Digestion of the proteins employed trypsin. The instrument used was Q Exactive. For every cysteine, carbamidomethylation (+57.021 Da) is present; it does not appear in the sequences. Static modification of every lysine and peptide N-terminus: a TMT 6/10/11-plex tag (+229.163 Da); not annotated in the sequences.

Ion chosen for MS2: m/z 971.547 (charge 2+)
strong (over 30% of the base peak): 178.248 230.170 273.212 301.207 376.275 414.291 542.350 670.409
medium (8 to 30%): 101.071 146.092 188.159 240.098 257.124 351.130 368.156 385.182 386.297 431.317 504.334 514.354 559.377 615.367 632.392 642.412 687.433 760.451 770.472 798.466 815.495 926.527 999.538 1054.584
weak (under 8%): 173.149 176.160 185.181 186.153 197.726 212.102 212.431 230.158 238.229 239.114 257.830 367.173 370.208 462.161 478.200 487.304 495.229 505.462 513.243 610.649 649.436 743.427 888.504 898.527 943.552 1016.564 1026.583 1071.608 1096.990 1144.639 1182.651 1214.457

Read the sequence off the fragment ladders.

The precursor ion at m/z 971.547 carries charge 2+, so its neutral mass is 1941.079 Da.

Start at 19.018 (water plus a proton) and follow the y series from the C-terminus:
y1 376.275: +357.257 = K(+229.16)
y2 504.334: +128.059 = Q
y3 632.392: +128.058 = Q
y4 760.451: +128.059 = Q
y5 888.504: +128.053 = Q
y6 1016.564: +128.060 = Q
Subtract the last y ion from the whole peptide (MH+): 925.52 = a gap of unknown composition

b series, reading in from the N-terminus, initial value a proton (1.007):
b1 301.207: +300.200 = A with the terminal +229.16
b2 414.291: +113.084 = L/I
b3 542.350: +128.059 = Q
b4 670.409: +128.059 = Q
b5 798.466: +128.057 = Q
b6 926.527: +128.061 = Q
b7 1054.584: +128.057 = Q
b8 1182.651: +128.067 = Q

With a calculated mass of 1941.080 Da, ALQQQQQQQQQK is the matched peptide. The masses do not tell L from I, so that choice is not read from the ladders.

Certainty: 99%
Peak annotations:
101.07 Imm-Q
230.17 whole tag
257.12 int QQ
273.21 a(1)
301.21 b(1)
370.21 int LQQ
376.28 y(1)
385.18 int QQQ
386.30 a(2)
414.29 b(2)
487.30 y(2)-NH3
504.33 y(2)
513.24 int QQQQ
514.35 a(3)
542.35 b(3)
615.37 y(3)-NH3
632.39 y(3)
642.41 a(4)
670.41 b(4)
743.43 y(4)-NH3
760.45 y(4)
770.47 a(5)
798.47 b(5)
888.50 y(5)
898.53 a(6)
926.53 b(6)
999.54 y(6)-NH3
1016.56 y(6)
1026.58 a(7)
1054.58 b(7)
1182.65 b(8)